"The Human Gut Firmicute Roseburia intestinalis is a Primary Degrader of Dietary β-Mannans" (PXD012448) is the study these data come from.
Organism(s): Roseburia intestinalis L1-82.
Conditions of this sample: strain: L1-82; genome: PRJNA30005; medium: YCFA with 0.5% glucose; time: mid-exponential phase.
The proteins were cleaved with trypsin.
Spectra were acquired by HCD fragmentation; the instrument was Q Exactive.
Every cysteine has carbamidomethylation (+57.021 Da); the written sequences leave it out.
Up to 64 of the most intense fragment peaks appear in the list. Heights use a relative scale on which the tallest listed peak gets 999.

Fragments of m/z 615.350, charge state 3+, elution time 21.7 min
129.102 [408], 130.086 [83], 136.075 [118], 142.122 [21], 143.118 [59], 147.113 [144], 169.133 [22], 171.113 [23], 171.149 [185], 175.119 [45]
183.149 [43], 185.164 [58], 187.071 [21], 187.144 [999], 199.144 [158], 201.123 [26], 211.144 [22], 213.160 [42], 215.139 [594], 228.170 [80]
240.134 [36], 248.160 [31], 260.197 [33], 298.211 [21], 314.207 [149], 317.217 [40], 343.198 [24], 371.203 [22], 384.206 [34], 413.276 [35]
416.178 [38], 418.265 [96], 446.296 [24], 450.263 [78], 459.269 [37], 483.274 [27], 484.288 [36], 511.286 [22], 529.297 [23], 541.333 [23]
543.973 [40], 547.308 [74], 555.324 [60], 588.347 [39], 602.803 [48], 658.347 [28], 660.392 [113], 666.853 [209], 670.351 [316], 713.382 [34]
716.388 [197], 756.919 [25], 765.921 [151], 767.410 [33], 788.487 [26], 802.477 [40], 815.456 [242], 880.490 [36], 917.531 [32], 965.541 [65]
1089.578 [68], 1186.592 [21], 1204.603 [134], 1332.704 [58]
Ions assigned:
ion	m/z
y1	147.113
y2	260.197
y3	317.217
y4	418.265
y5	547.308
y6	660.392
y7	788.487
y8	917.531
y8²⁺	459.269
y10	1089.578
y11	1204.603
y11²⁺	602.803
y12	1332.704
y12²⁺	666.853
y13²⁺	716.388
y14²⁺	765.921
y15²⁺	815.456
y15³⁺	543.973
b2	215.139
b3	314.207
b4	413.276
y1-H2O	129.102
y1-NH3	130.086
y4-NH3²⁺	201.123
y5-H2O	529.297
y8-H2O²⁺	450.263
y11-H2O	1186.592
y14-H2O²⁺	756.919
a2	187.144
GL-CO internal	143.118
GL internal	171.113
VV-CO internal	171.149
LV-CO internal	185.164
VV internal	199.144
LV internal	213.160
VK internal	228.170
VVV internal	298.211
VKD internal	343.198
KDGD internal	416.178
Possible sequences:
#1 TLVVVKDGDEKIETGLK	0.99
Elemental formula: C81H142N20O28; Matched intensity: 80%; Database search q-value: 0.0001; Precursor neutral mass: 1843.028 Da